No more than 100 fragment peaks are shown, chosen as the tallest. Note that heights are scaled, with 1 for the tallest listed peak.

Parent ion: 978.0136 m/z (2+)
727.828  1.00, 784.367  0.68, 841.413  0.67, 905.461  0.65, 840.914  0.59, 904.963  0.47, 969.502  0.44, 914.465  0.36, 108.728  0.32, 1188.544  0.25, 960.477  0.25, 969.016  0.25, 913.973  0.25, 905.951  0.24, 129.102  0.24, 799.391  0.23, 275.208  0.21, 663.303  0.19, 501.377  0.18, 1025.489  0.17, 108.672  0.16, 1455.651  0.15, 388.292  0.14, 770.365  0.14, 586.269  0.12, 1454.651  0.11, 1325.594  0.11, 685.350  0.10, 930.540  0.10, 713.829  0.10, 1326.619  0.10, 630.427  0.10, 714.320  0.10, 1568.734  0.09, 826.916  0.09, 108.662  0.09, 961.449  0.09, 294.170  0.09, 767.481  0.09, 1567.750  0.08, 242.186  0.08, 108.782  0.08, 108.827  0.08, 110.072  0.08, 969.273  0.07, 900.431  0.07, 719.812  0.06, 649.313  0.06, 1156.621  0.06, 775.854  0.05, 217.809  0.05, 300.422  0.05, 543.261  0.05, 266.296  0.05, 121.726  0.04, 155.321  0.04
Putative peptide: HRYEVNPEYHEILKK [0.99]
Formula: C89H135N25O25
Precursor mass error: +3.3 ppm
Share of listed intensity explained: 72%
Bonds covered: 11 of 14
Protein: CTP synthase (pyrG, Q6LYU4)
Peak annotations:
  110.07 H immonium
  129.10 y1-H2O
  242.19 internal LK
  275.21 y2
  294.17 b2
  388.29 y3
  501.38 y4
  543.26 internal YHEI
  586.27 b4
  630.43 y5
  663.30 b10²⁺
  685.35 b5
  727.83 b11²⁺
  767.48 y6
  775.85 b12-NH3²⁺
  784.37 b12²⁺
  799.39 b6
  840.91 b13²⁺
  841.41 b13²⁺ isotope
  904.96 b14²⁺
  905.46 b14²⁺ isotope
  930.54 y7
  969.02 prec-H2O²⁺
  969.50 prec-NH3²⁺
  1025.49 b8
  1156.62 y9
  1188.54 b9
  1325.59 b10
  1454.65 b11
  1455.65 b11 isotope
  1567.75 b12

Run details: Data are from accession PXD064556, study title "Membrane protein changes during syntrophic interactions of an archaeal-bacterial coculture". Species in the dataset: Nitratidesulfovibrio vulgaris str. Hildenborough and Methanococcus maripaludis S2. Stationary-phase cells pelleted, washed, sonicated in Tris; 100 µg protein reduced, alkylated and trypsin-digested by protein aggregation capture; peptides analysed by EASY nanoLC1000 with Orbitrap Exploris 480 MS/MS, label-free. Conditions of this sample: treatment: monoculture; material: whole cells; medium: CCMA medium, anaerobic, 37 °C; time: stationary phase. The sample was digested using trypsin. Acquisition: HCD on Orbitrap Exploris 480.